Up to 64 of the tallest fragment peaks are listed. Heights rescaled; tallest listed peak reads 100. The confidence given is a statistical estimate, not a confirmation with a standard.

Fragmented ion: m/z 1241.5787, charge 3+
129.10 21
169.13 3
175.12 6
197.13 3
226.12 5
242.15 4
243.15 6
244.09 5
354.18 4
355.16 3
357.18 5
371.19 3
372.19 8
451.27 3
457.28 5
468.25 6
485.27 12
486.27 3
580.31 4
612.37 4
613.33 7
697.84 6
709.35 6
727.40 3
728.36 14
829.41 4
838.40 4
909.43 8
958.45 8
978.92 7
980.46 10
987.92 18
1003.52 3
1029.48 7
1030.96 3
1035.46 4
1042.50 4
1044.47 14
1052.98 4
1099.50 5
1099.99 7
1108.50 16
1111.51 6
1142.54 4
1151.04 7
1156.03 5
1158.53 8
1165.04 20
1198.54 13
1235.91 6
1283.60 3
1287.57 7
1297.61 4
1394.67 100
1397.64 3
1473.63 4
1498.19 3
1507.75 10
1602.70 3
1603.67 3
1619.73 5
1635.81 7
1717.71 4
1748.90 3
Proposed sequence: KNEIGADTEAEEGEEDKEIQIPVSMAAEEEYLR
Conf.: 99%
Not ruled out: none
Molecular formula: C156H248N40O63S | Monoisotopic mass: 3721.7153 Da | Error: -0.3 ppm | Explained intensity: 87% | Protein's organism: Saccharomyces cerevisiae | Residues whose order the peaks leave open: K1-N2, G5-A6, G13-E14, E15-D16, K17-E18, Y31-L32
Peak assignments: 169.13 -> internal PV-CO; 175.12 -> y(1); 197.13 -> internal PV; 226.12 -> b(2)-NH3; 242.15 -> internal IQ; 243.15 -> b(2); 244.09 -> internal NE; 354.18 -> b(3)-H2O; 355.16 -> b(3)-NH3; 357.18 -> internal NEI; 372.19 -> b(3); 451.27 -> y(3); 457.28 -> a(4); 468.25 -> b(4)-NH3; 485.27 -> b(4); 580.31 -> y(4); 613.33 -> b(6); 697.84 -> y(12)(2+); 709.35 -> y(5); 728.36 -> b(7); 829.41 -> b(8); 838.40 -> y(6); 909.43 -> y(7); 958.45 -> b(9); 978.92 -> b(18)-H2O(2+); 980.46 -> y(8); 987.92 -> b(18)(2+); 1003.52 -> y(17)(2+); 1029.48 -> b(10); 1035.46 -> b(19)-H2O(2+); 1044.47 -> b(19)(2+); 1099.50 -> b(20)-H2O(2+); 1099.99 -> b(20)-NH3(2+); 1108.50 -> b(20)(2+); 1111.51 -> y(9); 1156.03 -> b(21)-H2O(2+); 1158.53 -> b(11); 1165.04 -> b(21)(2+); 1198.54 -> y(10); 1235.91 -> prec-NH3(3+); 1287.57 -> b(12); 1297.61 -> y(11); 1394.67 -> y(12); 1473.63 -> b(14); 1498.19 -> y(26)(2+); 1507.75 -> y(13); 1619.73 -> y(29)(2+); 1635.81 -> y(14); 1717.71 -> b(16); 1748.90 -> y(15)

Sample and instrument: Organism(s): Saccharomyces cerevisiae. Sample conditions: strain: W303 background; material: cell extract immunoprecipitate; time: mid S-phase; extract: IgG immunoprecipitation, gel lane cut into 40 slices. Enzymatic digestion was performed using trypsin. The experiment used Orbitrap Exploris 480 as its mass spectrometer.